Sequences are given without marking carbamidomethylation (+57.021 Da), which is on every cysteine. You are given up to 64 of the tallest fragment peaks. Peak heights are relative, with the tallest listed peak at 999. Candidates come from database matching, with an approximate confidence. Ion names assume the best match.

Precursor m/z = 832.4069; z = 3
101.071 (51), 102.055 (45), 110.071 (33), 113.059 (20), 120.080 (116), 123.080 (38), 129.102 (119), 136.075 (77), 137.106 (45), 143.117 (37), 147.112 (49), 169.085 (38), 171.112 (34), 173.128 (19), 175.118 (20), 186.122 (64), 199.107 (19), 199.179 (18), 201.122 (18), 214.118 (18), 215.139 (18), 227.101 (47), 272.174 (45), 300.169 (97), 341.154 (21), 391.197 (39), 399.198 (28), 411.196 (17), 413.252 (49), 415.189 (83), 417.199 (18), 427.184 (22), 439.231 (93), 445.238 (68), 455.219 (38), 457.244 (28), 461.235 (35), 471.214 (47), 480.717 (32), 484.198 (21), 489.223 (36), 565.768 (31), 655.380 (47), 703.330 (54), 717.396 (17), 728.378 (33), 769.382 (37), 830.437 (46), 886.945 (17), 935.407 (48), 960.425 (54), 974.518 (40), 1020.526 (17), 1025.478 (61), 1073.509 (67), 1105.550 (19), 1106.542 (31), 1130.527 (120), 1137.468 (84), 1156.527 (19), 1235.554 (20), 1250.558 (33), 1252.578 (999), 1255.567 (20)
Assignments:
101.07	imm Q
102.06	imm E
129.10	y1-H2O
136.08	imm Y
143.12	int. LG-CO
147.11	y1
171.11	int. LG
199.11	int. PE-CO
227.10	int. PE
471.21	b4-H2O
484.20	int. PEQE
703.33	b6
769.38	y6
960.43	b8
1073.51	b9
1130.53	b10
1235.55	y10-NH3
1252.58	y10
Proposed peptides:
* LM(+15.99)DLDVEQLGIPEQEYSCVIK - fairly high, 90%
PTMs: oxidation on M2
Calculated monoisotopic mass: 2494.1971 Da
Explained intensity: 52%
Precursor neutral mass: 2494.199 Da
Residues the ladder does not order: L1-V6, E7-Q8, P12-E15, Y16-I20

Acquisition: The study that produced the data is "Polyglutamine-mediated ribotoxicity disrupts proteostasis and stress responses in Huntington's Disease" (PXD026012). Species in the dataset: Homo sapiens and Mus musculus. Protein digestion was performed with trypsin. Multiply charged fragments may be listed at their singly charged m/z, since the data were charge-deconvoluted.